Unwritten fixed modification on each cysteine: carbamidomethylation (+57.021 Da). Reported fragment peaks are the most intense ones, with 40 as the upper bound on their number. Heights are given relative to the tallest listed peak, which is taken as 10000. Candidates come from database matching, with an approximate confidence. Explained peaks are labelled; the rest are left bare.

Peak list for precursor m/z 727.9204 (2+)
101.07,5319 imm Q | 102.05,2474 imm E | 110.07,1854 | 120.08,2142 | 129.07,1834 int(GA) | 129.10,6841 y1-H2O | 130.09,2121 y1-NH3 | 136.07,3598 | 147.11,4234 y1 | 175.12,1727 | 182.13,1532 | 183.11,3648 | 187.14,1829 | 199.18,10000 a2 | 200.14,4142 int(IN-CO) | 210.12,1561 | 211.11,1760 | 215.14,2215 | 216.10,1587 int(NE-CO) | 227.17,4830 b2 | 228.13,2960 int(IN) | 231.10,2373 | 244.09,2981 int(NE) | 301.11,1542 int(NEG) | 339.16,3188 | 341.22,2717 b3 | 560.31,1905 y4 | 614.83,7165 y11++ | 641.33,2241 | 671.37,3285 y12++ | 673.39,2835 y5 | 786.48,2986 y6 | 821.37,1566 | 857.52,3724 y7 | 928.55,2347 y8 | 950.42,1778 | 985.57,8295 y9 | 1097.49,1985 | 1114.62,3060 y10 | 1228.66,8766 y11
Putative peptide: IINEGAAILRQEK (prob. 0.99)
Elemental formula: C63H111N19O20 | Theoretical neutral mass: 1453.8253 Da | Intensity explained: 74% | Bond coverage: 10 of 12 | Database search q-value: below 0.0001

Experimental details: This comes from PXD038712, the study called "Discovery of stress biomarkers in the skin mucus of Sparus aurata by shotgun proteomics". The material is from Sparus aurata. Conditions of this sample: material: skin mucus; treatment: hypoxia. Enzyme used for proteolysis: trypsin. For these measurements the instrument was Q Exactive.